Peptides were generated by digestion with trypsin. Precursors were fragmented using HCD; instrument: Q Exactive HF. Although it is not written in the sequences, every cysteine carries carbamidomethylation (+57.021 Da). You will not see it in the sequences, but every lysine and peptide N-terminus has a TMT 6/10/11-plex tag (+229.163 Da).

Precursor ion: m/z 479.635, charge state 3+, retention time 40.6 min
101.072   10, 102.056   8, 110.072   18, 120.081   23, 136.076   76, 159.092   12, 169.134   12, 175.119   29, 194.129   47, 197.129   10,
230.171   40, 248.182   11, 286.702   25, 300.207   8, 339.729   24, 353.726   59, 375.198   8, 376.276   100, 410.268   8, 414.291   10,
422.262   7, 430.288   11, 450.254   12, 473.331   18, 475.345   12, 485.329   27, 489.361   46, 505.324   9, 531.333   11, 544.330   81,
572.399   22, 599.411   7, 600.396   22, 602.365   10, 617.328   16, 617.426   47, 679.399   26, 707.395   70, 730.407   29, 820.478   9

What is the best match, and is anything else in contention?
* TVNYIQLK 0.99

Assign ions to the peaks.
101.072  imm. Q
136.076  imm. Y
230.171  intact tag
376.276  y1
430.288  b2
489.361  y2
544.330  b3
599.411  y3-H2O
600.396  y3-NH3
679.399  a4
707.395  b4
820.478  b5

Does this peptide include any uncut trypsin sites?
Missed cleavages: none.

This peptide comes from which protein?
Protein tyrosine kinase 9-like (A6-related protein) (Predicted), isoform CRA_a (Ptk9l_predicted, A6I2Q0), residues 99 to 106; number of other genes with the same peptide: 1.

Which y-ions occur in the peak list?
y1 and y2.